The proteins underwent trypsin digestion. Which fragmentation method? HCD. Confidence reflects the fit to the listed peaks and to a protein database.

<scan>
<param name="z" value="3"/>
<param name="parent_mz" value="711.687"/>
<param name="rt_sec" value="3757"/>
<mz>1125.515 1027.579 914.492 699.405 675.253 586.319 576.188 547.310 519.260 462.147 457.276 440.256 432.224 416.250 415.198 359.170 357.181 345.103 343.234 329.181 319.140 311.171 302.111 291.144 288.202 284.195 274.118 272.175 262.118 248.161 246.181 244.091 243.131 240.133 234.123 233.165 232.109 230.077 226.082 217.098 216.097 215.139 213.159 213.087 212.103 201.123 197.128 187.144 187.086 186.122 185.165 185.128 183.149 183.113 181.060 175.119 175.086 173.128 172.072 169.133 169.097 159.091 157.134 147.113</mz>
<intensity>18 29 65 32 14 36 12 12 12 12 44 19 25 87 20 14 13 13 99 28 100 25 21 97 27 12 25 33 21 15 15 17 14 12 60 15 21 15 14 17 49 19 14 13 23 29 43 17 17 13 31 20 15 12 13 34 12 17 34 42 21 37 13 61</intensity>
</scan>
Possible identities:
1) [+57.0215]-NFLSGSDDNVISQIENPVK: 85%
Modifications: carbamidomethylation on the N-terminus; Neutral mass: 2132.039 Da; Residues whose order the peaks leave open: G5-V10, S12-Q13
Fragment ions: 147.113: y1; 246.181: y2; 343.234: y3; 457.276: y4; 586.319: y5; 699.405: y6; 914.492: y8; 1027.579: y9; 172.072: b1; 319.140: b2; 432.224: b3; 519.260: b4; 302.111: b2-NH3; 415.198: b3-NH3; 291.144: a2; 311.171: internal NPV; 329.181: internal ISQ; 345.103: internal DDN